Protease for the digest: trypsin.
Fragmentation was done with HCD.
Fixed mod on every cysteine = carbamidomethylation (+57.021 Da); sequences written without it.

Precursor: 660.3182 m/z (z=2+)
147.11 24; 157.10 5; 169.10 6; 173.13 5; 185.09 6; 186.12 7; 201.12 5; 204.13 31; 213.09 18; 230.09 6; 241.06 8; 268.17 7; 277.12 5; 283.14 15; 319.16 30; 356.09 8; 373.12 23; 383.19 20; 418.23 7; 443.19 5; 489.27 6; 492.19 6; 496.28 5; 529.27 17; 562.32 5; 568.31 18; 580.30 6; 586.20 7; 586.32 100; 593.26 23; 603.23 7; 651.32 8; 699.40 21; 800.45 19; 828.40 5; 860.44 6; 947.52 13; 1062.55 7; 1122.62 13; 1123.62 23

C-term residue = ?
That is lysine (K).

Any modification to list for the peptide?
No modification to report.

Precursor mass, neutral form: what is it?
Multiplying (m/z − 1.00728) by 2 gives a neutral mass of 1318.622 Da.

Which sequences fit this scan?
CPDFTLPAVDGK
Certainty: 99%

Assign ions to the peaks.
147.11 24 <y1>; 157.10 5 <unknown>; 169.10 6 <internal-PA>; 173.13 5 <unknown>; 185.09 6 <internal-PD-CO>; 186.12 7 <y2-H2O>; 201.12 5 <unknown>; 204.13 31 <y2>; 213.09 18 <internal-PD>; 230.09 6 <a2>; 241.06 8 <unknown>; 268.17 7 <internal-PAV>; 277.12 5 <unknown>; 283.14 15 <unknown>; 319.16 30 <y3>; 356.09 8 <unknown>; 373.12 23 <b3>; 383.19 20 <internal-PAVD>; 418.23 7 <y4>; 443.19 5 <unknown>; 489.27 6 <y5>; 492.19 6 <unknown>; 496.28 5 <unknown>; 529.27 17 <unknown>; 562.32 5 <unknown>; 568.31 18 <y6-H2O>; 580.30 6 <y11^2+>; 586.20 7 <unknown>; 586.32 100 <y6>; 593.26 23 <unknown>; 603.23 7 <b5-H2O>; 651.32 8 <parent-H2O^2+>; 699.40 21 <y7>; 800.45 19 <y8>; 828.40 5 <unknown>; 860.44 6 <unknown>; 947.52 13 <y9>; 1062.55 7 <y10>; 1122.62 13 <unknown>; 1123.62 23 <unknown>